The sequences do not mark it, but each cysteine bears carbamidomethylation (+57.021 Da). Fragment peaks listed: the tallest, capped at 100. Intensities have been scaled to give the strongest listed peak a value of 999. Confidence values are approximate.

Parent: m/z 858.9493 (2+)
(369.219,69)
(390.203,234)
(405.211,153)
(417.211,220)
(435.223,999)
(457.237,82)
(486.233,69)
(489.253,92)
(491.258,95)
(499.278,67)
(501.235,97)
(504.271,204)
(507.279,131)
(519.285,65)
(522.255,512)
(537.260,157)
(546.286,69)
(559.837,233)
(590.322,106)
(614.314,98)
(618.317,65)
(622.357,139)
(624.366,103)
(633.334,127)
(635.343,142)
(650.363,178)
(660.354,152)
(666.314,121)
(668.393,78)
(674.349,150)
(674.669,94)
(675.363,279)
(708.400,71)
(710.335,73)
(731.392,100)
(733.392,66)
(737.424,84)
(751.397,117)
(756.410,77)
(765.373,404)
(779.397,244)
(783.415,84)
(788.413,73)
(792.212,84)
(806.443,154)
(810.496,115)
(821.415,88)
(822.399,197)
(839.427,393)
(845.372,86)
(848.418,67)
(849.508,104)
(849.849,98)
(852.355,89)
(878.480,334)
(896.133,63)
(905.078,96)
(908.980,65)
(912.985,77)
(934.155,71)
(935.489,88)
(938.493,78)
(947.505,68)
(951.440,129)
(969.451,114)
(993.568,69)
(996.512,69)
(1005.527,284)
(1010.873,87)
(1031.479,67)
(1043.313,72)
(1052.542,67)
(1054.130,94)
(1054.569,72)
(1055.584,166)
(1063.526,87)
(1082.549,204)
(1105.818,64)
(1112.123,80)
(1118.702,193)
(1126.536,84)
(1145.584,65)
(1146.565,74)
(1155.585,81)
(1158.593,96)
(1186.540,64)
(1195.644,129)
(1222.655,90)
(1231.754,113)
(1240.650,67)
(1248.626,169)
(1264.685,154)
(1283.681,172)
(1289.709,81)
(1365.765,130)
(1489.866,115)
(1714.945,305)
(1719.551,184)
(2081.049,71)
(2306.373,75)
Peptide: IFELFEVGFLSPATF
Assignment confidence: 0.99
Lower-ranked matches: -
Mods: none | Formula: C86H121N15O22 | Monoisotopic mass: 1715.8811 Da | Intensity explained: 32% | Bonds covered: 8 of 14 | Source protein: Complement C5 (C5, P01031) | Species: Homo sapiens | Neutral mass: 1715.884 Da | Termini: one end was not made by the enzyme
Annotated peaks:
| m/z | ion |
|---|---|
| 390.203 | b3 |
| 405.211 | GFLS internal |
| 417.211 | y4-H2O |
| 435.223 | y4 |
| 522.255 | y5 |
| 622.357 | a5 |
| 635.343 | y6 |
| 650.363 | b5 |
| 779.397 | b6 |
| 821.415 | y8-H2O |
| 839.427 | y8 |
| 878.480 | b7 |
| 935.489 | b8 |
| 938.493 | y9 |
| 1082.549 | b9 |
| 1195.644 | b10 |
| 1264.685 | b11-H2O |

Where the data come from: The analysed material came from Homo sapiens. The digest was prepared with trypsin. Data acquired on maXis.